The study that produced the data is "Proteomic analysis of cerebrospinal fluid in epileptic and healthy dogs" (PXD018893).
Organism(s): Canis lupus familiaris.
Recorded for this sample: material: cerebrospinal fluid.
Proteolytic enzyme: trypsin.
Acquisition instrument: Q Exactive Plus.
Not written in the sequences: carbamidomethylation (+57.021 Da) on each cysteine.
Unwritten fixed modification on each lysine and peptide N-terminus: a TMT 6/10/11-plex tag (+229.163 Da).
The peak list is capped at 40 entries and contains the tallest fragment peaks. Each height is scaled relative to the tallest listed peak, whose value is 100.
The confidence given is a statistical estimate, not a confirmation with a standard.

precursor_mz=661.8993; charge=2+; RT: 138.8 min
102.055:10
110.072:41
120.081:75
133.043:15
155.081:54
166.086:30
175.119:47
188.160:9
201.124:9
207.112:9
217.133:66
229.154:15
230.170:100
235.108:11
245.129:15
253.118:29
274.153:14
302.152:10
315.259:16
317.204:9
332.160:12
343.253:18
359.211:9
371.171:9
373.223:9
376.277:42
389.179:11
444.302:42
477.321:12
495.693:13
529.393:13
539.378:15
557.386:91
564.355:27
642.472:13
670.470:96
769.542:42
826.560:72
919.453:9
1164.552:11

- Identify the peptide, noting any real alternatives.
  LTIIVGPFSF
P(correct): 0.99

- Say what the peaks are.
  imm F 120.081, internal GP 155.081, y1 166.086, internal PF-28 217.133, cleaved tag 230.170, y2-18 235.108, internal PF 245.129, y2 253.118, internal GPF 302.152, a1 315.259, internal PFS 332.160, b1 343.253, internal GPFS 389.179, b2 444.302, a3 529.393, b3-18 539.378, b3 557.386, a4 642.472, b4 670.470, b5 769.542, b6 826.560

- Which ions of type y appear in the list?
  y1 and y2.

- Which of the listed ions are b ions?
  b1, b2, b3, b4, b5 and b6.

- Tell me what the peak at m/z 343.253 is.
  Assignment for m/z 343.253: b1, i.e. the first residue (L), charge 1+.